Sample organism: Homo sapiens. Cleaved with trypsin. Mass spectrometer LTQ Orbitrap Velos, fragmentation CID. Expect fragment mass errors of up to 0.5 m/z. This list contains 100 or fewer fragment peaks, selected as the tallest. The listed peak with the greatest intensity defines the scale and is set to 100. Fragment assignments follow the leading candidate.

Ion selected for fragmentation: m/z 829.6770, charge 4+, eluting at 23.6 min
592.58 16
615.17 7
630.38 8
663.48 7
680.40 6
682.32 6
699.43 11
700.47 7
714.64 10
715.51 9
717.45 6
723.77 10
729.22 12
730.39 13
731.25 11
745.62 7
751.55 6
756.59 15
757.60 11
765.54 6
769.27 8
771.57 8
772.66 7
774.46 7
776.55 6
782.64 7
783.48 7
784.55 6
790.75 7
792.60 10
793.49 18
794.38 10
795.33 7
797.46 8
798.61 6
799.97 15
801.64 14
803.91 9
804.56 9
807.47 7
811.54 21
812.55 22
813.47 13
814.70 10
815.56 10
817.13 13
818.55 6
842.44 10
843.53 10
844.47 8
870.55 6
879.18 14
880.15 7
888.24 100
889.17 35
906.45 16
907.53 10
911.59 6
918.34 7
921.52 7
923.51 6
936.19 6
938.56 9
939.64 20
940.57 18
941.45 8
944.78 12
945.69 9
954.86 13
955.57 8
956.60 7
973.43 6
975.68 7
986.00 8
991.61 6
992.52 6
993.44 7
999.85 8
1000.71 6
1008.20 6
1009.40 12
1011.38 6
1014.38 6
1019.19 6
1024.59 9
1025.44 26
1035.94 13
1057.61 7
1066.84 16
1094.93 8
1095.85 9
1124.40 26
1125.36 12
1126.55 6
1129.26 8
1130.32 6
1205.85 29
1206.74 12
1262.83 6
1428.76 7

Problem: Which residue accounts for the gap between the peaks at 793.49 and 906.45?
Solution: The distance between the peaks is 112.96, which fits the residue mass of leucine or isoleucine (L/I), 113.08.

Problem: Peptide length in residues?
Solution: 28 residues.

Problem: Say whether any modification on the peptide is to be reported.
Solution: No, there is none to report.

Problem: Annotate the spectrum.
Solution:
* 792.60 = y(6)
* 888.24 = y(15)^2
* 944.78 = y(16)^2 +I
* 1009.40 = y(17)^2 +E
* 1066.84 = y(18)^2 +D
* 1124.40 = y(19)^2 +D
* 1205.85 = y(20)^2 +Y
* 680.40 = b(6)
* 793.49 = b(7) +L
* 906.45 = b(8) +I
* 1428.76 = b(12)
* 771.57 = b(13)^2 +I
* 774.46 = y(6)-18
* 794.38 = b(7) isotope
* 907.53 = b(8) isotope

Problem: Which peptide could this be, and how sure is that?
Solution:
#1 DKPNPQLIYDDEIPSLKIEDTVFHVFDK [0.99]

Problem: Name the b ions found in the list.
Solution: b6, b7, b8, b12 and b13.

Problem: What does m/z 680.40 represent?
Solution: Assignment for m/z 680.40: b(6), i.e. the first 6 residues (DKPNPQ), charge 1+.

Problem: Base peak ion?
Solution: Peak at m/z 888.24, assigned y(15)^2: the last 15 residues (PSLKIEDTVFHVFDK), charge 2+.

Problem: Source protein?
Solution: Exosome complex exonuclease RRP44 (DIS3, Q9Y2L1), residues 879 to 906.